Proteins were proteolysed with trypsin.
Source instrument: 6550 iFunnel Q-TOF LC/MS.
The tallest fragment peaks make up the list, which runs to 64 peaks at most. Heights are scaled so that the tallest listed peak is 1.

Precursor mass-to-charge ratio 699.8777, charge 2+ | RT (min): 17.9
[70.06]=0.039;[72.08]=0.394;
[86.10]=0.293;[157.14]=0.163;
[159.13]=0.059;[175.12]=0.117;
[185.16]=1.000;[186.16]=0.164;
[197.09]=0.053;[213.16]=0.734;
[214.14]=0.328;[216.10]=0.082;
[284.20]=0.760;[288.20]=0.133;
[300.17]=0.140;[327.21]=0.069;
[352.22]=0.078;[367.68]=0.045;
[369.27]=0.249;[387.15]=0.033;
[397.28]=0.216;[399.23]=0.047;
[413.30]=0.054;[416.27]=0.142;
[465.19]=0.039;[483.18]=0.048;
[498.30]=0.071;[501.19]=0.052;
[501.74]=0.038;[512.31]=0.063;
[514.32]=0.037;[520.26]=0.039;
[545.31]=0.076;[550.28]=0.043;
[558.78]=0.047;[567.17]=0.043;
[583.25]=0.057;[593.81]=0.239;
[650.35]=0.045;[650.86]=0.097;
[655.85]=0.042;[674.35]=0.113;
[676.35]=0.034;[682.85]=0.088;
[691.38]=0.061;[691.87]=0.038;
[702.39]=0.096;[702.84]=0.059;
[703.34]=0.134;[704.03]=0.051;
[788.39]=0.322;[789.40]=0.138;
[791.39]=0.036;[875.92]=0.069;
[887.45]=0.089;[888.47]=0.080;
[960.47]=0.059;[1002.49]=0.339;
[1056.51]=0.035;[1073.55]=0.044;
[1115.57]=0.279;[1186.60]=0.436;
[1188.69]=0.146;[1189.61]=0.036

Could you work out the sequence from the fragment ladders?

Taking the precursor at m/z 699.8777 with its charge of 2+, we get a neutral mass of 1397.741 Da.

The y ladder begins at 19.018 (water plus a proton) and is read from the C-terminus:
y1 175.12: +156.10 = R
y2 288.20: +113.08 = L/I
y3 416.27: +128.07 = Q
y4 545.31: +129.04 = E
y5 674.35: +129.04 = E
y6 788.39: +114.04 = N
y7 887.45: +99.06 = V
y8 1002.49: +115.04 = D
y9 1115.57: +113.08 = L/I
y10 1186.60: +71.03 = A
Delta mass, final y ion to intact peptide (MH+): 212.15 = a gap that may be L/I + V (this step gives no order)

b ions in order from the N-terminus, measured from a proton (1.007):
b2 213.16: +212.15 = a gap that may be L/I + V (this step gives no order)
b3 284.20: +71.04 = A
b4 397.28: +113.08 = L/I
b5 512.31: +115.03 = D

Sequence with mass gaps: <gap 212.15>ALDVNEEQLR. L = Leu or Ile.

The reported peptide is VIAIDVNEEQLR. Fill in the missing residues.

- VI: calculated 212.152, observed 212.15
Its calculated mass is 1397.751 Da, and the precursor gives 1397.741.

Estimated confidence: very high, 99%
Peak annotations: y1 +R 175.12 | y2 +L 288.20 | y3 +Q 416.27 | y4 +E 545.31 | y5 +E 674.35 | y6 +N 788.39 | y7 +V 887.45 | y8 +D 1002.49 | y8^2 501.74 | y9 +I 1115.57 | y10 +A 1186.60 | y10^2 593.81 | y11^2 +I 650.35 | b2 +VI 213.16 | b3 +A 284.20 | b4 +I 397.28 | b5 +D 512.31 | y3-17 399.23 | prec-17^2 691.38 | int NEEQ 501.19 | Imm-V 72.08 | Imm-L/I 86.10